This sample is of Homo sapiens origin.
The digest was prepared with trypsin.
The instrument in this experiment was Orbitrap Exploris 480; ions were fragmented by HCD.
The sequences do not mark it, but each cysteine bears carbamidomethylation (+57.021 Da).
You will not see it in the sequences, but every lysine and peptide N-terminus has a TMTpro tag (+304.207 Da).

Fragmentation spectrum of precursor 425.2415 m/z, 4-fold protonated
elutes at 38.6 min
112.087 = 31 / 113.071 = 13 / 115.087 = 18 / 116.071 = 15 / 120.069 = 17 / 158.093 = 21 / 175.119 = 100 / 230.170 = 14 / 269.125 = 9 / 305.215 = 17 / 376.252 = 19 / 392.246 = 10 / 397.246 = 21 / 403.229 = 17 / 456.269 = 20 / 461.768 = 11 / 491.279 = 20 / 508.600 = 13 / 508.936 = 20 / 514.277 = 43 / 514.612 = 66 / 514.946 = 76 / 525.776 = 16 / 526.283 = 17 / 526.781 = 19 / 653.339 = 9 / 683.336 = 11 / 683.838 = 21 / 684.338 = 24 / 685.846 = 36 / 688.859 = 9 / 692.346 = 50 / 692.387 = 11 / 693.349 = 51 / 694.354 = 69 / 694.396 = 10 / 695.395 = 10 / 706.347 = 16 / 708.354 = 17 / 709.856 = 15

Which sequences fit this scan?
ADREEGKER (99%)

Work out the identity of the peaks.
112.087 is R-NH3 immonium, 158.093 is y1-NH3, 175.119 is y1, 305.215 is intact tag, 376.252 is b1, 397.246 is y4^2, 403.229 is y7^3, 461.768 is y5^2, 491.279 is b2, 653.339 is y8-NH3^2

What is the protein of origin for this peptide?
Polyglutamine-binding protein 1 (PQBP1, O60828), residues 168 to 176.